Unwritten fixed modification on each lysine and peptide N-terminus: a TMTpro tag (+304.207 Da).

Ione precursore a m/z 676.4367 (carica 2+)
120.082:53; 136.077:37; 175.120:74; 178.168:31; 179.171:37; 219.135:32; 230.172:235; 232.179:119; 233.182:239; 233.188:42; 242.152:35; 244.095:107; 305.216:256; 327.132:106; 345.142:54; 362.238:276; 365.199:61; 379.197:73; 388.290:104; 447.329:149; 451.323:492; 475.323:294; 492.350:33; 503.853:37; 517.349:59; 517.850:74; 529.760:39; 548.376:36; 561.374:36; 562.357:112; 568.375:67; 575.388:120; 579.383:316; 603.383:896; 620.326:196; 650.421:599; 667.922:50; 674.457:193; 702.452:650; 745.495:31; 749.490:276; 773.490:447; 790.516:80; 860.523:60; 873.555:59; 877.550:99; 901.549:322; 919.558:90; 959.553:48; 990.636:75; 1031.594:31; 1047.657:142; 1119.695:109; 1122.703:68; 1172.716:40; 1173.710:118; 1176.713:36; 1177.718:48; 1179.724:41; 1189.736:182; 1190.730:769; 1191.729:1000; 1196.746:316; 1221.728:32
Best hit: GLQVAQK
ID confidence: 99%
Close rivals: none
Calculated monoisotopic mass: 1350.8480 Da | Precursor error: +8.0 ppm | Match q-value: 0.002 | From protein: Kinesin-like protein KIF21B (Kif21b, Q9QXL1) | Location: 1046-1052 | Protein's organism: Mus musculus | Order not shown by the fragments: none
Peak annotations: y1 at 451.323, y2 at 579.383, y3 at 650.421, y4 at 749.490, y5 at 877.550, y6 at 990.636, b1 at 362.238, b2 at 475.323, b3 at 603.383, b4 at 702.452, b5 at 773.490, b6 at 901.549, y2-18 at 561.374, y2-17 at 562.357, y5-17 at 860.523, a2 at 447.329, a3 at 575.388, a4 at 674.457, a5 at 745.495, a6 at 873.555, p-17^2+ at 667.922, LQ internal at 242.152, whole tag at 305.216

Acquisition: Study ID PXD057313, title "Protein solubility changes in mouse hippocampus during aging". organism=Mus musculus. Sample conditions: run type: fraction series; material: hippocampus; fraction: 9. Digestion protease: trypsin. Fragment spectra were generated by HCD and measured on Orbitrap Exploris 480.